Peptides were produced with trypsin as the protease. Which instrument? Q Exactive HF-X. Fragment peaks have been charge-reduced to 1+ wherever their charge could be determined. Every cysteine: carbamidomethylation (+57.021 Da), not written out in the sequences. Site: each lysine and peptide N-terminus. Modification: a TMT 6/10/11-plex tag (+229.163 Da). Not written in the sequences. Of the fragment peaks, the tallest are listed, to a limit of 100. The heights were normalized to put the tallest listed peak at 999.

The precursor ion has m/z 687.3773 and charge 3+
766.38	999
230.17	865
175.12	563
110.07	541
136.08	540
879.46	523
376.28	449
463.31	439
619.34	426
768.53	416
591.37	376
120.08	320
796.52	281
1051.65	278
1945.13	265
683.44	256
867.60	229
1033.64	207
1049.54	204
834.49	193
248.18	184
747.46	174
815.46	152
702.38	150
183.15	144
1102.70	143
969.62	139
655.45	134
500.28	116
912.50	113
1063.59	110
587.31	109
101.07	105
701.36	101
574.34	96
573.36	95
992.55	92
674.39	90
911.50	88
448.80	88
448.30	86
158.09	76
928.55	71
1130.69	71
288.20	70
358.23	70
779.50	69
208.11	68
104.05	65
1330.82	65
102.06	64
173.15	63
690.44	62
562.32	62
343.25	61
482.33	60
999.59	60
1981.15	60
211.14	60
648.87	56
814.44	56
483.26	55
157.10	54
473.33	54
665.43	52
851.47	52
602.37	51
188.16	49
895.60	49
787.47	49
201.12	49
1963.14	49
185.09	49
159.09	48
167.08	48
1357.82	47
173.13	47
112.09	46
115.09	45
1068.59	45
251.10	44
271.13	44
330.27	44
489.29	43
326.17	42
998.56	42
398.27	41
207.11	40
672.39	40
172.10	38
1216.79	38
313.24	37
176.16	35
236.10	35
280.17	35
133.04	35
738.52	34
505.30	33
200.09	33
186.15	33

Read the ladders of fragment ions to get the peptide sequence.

Taking the precursor at m/z 687.3773 with its charge of 3+, we get a neutral mass of 2059.110 Da.

y ladder, starting at 19.018 for water plus a proton, read from the C-terminus:
y1 376.28: +357.26 = K(+229.16)
y2 463.31: +87.03 = S
y3 591.37: +128.06 = Q
y4 690.44: +99.07 = V
y5 747.46: +57.02 = G
y6 834.49: +87.03 = S
y8 1068.59: +234.10 = a mass that would fit A + Y, or F + S, or H + P
Difference between MH+ and the last y ion: 991.53 = residues left unassigned

The b series goes from the N-terminus, and its starting value is a proton (1.007):
b1 358.23: +357.22 = Q with the terminal +229.16
b2 505.30: +147.07 = F
b3 562.32: +57.02 = G
b4 619.34: +57.02 = G
b5 766.38: +147.04 = M(+15.99)
b6 879.46: +113.08 = L/I
b7 992.55: +113.09 = L/I
b8 1063.59: +71.04 = A

b 1063.59 plus y 834.49 differs from the neutral mass plus two protons by 163.04 = Y

QFGGM(+15.99)LLAYSGVQSK matches; calculated mass 2059.118 Da. The steps do not tell L from I, so the letters chosen there are not shown by the ladders.

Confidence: 99%
Assigned peaks:
- b5, 766.38
- whole tag, 230.17
- Y immonium, 136.08
- b6, 879.46
- y1, 376.28
- y2, 463.31
- b4, 619.34
- y3, 591.37
- F immonium, 120.08
- y6, 834.49
- y5, 747.46
- b6-CH4SO, 815.46
- b5-CH4SO, 702.38
- b8, 1063.59
- Q immonium, 101.07
- y3-NH3, 574.34
- y3-H2O, 573.36
- b7, 992.55
- b7-CH4SO, 928.55
- b1, 358.23
- M immonium, 104.05
- y4, 690.44
- b3, 562.32
- b8-CH4SO, 999.59
- a6, 851.47
- y8, 1068.59
- b2, 505.30